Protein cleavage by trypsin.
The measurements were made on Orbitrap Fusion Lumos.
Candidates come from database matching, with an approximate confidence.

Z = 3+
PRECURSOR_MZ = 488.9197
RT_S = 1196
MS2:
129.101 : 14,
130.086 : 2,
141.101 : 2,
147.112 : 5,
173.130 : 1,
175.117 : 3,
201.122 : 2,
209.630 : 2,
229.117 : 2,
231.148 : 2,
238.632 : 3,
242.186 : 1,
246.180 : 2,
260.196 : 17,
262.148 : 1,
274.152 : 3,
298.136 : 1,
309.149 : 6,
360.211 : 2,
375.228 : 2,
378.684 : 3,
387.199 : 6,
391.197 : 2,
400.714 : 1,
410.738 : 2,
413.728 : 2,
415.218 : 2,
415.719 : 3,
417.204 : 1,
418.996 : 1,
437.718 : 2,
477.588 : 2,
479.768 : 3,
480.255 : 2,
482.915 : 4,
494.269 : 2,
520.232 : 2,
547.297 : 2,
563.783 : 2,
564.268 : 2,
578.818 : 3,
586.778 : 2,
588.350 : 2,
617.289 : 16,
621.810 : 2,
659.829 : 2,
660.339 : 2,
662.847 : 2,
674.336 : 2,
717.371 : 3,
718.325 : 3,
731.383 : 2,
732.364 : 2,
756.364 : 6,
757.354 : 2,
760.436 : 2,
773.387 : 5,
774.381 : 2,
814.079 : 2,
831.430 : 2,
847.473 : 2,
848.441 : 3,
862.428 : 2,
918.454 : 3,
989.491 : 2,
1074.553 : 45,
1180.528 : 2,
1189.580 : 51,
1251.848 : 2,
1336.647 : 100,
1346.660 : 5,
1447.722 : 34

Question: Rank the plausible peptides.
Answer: KFDSLTPEESRR
Posterior probability: 0.99

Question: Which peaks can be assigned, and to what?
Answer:
173.130  int(SL-CO)
175.117  y(1)
201.122  int(SL)
209.630  y(3)++
274.152  y(4)++
378.684  y(6)-NH3++
387.199  y(6)++
391.197  b(3)
437.718  y(7)++
482.915  precursor-H2O+++
494.269  y(8)++
547.297  y(4)
586.778  y(10)-NH3++
659.829  y(11)-H2O++
756.364  y(6)-NH3
773.387  y(6)
918.454  b(8)
1074.553  y(9)
1189.580  y(10)
1336.647  y(11)

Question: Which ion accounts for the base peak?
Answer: m/z 1336.647 is identified as y(11), representing the last 11 residues (FDSLTPEESRR), charge 1+.

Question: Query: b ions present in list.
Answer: b3 and b8.